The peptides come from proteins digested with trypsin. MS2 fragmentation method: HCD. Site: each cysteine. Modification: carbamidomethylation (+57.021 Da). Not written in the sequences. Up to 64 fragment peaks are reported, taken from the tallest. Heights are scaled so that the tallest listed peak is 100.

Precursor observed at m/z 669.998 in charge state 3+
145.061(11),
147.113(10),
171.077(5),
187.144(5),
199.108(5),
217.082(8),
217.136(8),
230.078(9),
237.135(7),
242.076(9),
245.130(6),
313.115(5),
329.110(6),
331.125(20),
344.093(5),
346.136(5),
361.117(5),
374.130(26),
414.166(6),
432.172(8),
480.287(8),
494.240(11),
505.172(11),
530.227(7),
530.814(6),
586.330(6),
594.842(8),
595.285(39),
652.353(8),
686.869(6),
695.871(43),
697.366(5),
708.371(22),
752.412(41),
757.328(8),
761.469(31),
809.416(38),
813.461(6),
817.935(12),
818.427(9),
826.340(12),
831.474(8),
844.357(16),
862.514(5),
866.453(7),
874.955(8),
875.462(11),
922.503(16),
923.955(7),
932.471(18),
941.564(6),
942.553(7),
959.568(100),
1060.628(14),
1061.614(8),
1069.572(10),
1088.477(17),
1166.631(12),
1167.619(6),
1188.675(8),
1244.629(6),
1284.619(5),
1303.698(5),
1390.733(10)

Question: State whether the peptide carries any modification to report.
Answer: Reportable modification: yes; carbamylation on the N-terminus.

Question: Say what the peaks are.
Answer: 147.11 [y(1)], 761.47 [y(6)], 862.51 [y(7)], 959.57 [y(8)], 480.29 [y(8) 2+], 530.81 [y(9) 2+], 1188.68 [y(10)], 594.84 [y(10) 2+], 1303.70 [y(11)], 652.35 [y(11) 2+], 1390.73 [y(12)], 695.87 [y(12) 2+], 752.41 [y(13) 2+], 817.94 [y(14) 2+], 874.96 [y(15) 2+], 932.47 [y(16) 2+], 145.06 [b(1)], 374.13 [b(3)], 505.17 [b(4)], 941.56 [y(8)-H2O], 586.33 [y(10)-NH3 2+], 686.87 [y(12)-H2O 2+], 809.42 [y(14)-NH3 2+], 923.96 [y(16)-NH3 2+], 242.08 [b(2)-H2O], 346.14 [a(3)], 199.11 [internal-TP], 230.08 [internal-DN], 313.12 [internal-SDQ-H2O], 331.13 [internal-SDQ], 361.12 [internal-DNM], 432.17 [internal-SDQT], 875.46 [y(15) 2+ M+1]

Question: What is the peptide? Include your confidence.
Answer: [+43.0058]-TDNMLSDQTPTPTRFLK
Assignment confidence: 0.99

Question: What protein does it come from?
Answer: Cyclic AMP-responsive element-binding protein 5 (CREB5, Q02930), residues 51 to 67.